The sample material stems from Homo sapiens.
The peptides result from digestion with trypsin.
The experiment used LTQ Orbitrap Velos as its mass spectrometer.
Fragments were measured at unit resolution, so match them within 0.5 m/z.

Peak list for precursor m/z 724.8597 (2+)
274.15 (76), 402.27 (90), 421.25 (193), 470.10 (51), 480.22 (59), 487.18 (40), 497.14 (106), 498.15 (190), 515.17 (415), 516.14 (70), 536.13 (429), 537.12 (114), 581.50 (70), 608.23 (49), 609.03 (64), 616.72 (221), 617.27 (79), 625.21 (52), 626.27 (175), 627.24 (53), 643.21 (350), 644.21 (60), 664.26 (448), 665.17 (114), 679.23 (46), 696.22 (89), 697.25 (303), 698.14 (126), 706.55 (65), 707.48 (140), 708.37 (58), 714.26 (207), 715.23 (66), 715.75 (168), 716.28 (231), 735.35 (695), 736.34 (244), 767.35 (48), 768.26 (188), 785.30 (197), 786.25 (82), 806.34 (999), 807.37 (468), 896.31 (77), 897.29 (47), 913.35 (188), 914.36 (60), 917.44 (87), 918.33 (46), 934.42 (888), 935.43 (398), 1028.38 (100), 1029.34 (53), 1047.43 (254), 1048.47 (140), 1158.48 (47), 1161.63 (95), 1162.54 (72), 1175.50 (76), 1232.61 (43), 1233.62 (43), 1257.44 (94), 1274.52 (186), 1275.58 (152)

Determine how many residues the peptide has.
A total of 13 residues.

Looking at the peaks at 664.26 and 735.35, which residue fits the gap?
The separation is 71.09, consistent with alanine (A) at residue mass 71.04.

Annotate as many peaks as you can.
274.15 = y2, 402.27 = b4, 421.25 = y3, 487.18 = a5, 497.14 = b5-H2O, 498.15 = b5-NH3, 515.17 = b5, 516.14 = b5 13C, 536.13 = y4, 537.12 = y4 13C, 616.72 = y11 2+, 625.21 = b6-H2O, 626.27 = b6-NH3, 627.24 = b6-NH3 13C, 643.21 = b6, 644.21 = b6 13C, 664.26 = y5, 665.17 = y5 13C, 696.22 = b7-H2O, 697.25 = b7-NH3, 698.14 = b7-NH3 13C, 714.26 = b7, 715.23 = b7 13C, 715.75 = precursor-H2O 2+, 735.35 = y6, 736.34 = y6 13C, 767.35 = b8-H2O, 768.26 = b8-NH3, 785.30 = b8, 786.25 = b8 13C, 806.34 = y7, 807.37 = y7 13C, 896.31 = b9-NH3, 897.29 = b9-NH3 13C, 913.35 = b9, 914.36 = b9 13C, 917.44 = y8-NH3, 918.33 = y8-NH3 13C, 934.42 = y8, 935.43 = y8 13C, 1028.38 = b10, 1029.34 = b10 13C, 1047.43 = y9, 1048.47 = y9 13C, 1158.48 = b11-NH3, 1161.63 = y10, 1162.54 = y10 13C, 1175.50 = b11, 1232.61 = y11, 1257.44 = b12-NH3, 1274.52 = b12, 1275.58 = b12 13C

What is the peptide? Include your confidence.
SEANLQAAQDFVR [99%]

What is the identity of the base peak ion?
m/z 806.34 is labelled y7, which refers to the last 7 residues (AAQDFVR), charge 1+.

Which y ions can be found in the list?
y2, y3, y4, y5, y6, y7, y8, y9, y10 and y11.

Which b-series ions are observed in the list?
b4, b5, b6, b7, b8, b9, b10, b11 and b12.